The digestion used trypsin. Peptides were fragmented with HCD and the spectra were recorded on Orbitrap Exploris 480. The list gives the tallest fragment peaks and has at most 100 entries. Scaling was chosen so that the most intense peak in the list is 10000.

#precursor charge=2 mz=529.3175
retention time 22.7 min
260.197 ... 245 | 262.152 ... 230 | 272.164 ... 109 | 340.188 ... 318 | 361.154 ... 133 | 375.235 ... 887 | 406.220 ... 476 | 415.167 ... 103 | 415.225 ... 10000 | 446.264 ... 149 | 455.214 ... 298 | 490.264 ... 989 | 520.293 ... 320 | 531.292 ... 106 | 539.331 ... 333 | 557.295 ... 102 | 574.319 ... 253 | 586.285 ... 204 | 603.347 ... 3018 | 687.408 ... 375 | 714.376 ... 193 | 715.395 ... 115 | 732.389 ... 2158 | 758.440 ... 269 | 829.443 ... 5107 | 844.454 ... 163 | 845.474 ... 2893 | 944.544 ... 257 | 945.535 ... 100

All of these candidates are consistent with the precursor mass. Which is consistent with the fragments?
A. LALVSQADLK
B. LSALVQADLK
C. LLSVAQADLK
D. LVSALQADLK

Answer: D
Count the b and y ions that match: 4 for A, 5 for B, 4 for C and 7 for D.

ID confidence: 99%
Peak assignments: 260.197 (y2), 446.264 (y4), 557.295 (y5-NH3), 574.319 (y5), 687.408 (y6), 758.440 (y7), 845.474 (y8), 944.544 (y9)